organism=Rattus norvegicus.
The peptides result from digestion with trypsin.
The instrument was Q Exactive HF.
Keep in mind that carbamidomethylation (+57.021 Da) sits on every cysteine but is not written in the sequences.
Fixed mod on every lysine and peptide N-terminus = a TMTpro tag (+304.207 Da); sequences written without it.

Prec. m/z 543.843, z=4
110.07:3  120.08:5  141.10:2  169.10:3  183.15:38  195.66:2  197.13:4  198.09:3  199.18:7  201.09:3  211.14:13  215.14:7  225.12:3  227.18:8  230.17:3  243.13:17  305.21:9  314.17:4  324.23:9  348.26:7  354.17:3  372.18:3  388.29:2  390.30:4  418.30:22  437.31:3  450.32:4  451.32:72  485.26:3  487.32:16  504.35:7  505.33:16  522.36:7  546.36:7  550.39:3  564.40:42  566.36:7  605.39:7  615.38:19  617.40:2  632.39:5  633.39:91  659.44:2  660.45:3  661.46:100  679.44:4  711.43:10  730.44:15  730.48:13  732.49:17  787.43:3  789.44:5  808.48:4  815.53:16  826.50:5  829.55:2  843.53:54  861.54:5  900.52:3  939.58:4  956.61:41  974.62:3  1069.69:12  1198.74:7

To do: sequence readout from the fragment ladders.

Precursor at m/z 543.843 and 4+, hence neutral mass 2171.343 Da.

y-ion series, C-terminus onward, starting at 19.018 (water plus a proton):
y1 451.32: +432.30 = K(+304.21)
y2 564.40: +113.08 = L/I
y3 661.46: +97.06 = P
y4 732.49: +71.03 = A
y5 861.54: +129.05 = E
y6 974.62: +113.08 = L/I
Last y ion to MH+: 1197.73 = a stretch of undetermined residues

b ladder (N-terminus first), start = proton (1.007):
b1 418.30: +417.29 = L/I with the terminal +304.21
b2 505.33: +87.03 = S
b3 633.39: +128.06 = Q
b4 730.44: +97.05 = P
b5 843.53: +113.09 = L/I
b6 956.61: +113.08 = L/I
b7 1069.69: +113.08 = L/I
b8 1198.74: +129.05 = E

The peptide assignment is LSQPILLELEAPLK, for which the calculated mass is 2171.343 Da. The mass differences alone cannot distinguish L from I.

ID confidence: 0.99
Peaks accounted for:
ion	m/z
y1	451.32
y2	564.40
y3	661.46
y4	732.49
y5	861.54
y6	974.62
b1	418.30
b2	505.33
b3	633.39
b4	730.44
b5	843.53
b6	956.61
b7	1069.69
b8	1198.74
b2-H2O	487.32
b3-H2O	615.38
b5-NH3	826.50
b6-NH3	939.58
a1	390.30
a3	605.39
a5	815.53
internal-AP-CO	141.10
internal-AP	169.10
internal-PI-CO	183.15
internal-IL-CO	199.18
internal-EA	201.09
internal-PI	211.14
internal-LE-CO	215.14
internal-LE-H2O	225.12
internal-IL	227.18
internal-LE	243.13
internal-LEA	314.17
internal-PIL	324.23
internal-ELE-H2O	354.17
internal-ELE	372.18
internal-PILL	437.31
internal-LELE	485.26
internal-PILLE	566.36
internal-PILLEL	679.44
cleaved tag	305.21